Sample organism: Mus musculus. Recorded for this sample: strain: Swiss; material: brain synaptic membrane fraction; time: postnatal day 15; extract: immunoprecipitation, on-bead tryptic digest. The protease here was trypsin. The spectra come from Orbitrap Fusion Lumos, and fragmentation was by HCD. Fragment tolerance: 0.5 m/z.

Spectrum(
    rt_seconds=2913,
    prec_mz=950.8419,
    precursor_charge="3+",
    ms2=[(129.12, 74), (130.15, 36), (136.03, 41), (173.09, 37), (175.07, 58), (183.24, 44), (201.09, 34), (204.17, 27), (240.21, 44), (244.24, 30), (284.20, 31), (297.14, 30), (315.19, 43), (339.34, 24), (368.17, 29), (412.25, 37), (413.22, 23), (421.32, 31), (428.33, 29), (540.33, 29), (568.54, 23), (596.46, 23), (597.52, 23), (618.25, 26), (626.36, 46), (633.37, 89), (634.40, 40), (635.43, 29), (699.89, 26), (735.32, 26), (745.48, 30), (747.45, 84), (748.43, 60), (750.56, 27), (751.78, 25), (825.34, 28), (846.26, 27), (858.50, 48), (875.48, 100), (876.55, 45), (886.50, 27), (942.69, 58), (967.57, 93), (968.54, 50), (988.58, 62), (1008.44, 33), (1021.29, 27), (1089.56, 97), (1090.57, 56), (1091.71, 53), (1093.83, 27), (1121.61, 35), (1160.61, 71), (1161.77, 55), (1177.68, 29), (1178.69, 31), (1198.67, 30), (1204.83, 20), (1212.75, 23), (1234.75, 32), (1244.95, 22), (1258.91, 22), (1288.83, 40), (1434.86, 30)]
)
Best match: VSQIKPVSQPIGAEQQATLQNPDFVR - near certain
Elemental formula: C125H204N36O40
Explained intensity: 49%
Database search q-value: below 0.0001
Source protein: Serine/threonine-protein kinase WNK3 (Wnk3, Q80XP9)
Location: 641-666
Organism: Mus musculus
Neutral mass: 2849.504 Da
Peak assignments: 875.48 = y7; 1089.56 = y9; 967.57 = b9; 633.37 = y5; 747.45 = y6; 1160.61 = y10; 988.58 = y8; 942.69 = y17(2+); 175.07 = y1; 1090.57 = y9 isotope; 1161.77 = y10 isotope; 968.54 = b9 isotope; 876.55 = y7 isotope; 315.19 = b3; 634.40 = y5 isotope; 1288.83 = y11; 1234.75 = b12; 421.32 = y3; 297.14 = b3-H2O; 1434.86 = b14; 428.33 = b4; 1177.68 = b11; 846.26 = b16(2+) or y23(3+); 618.25 = b12(2+)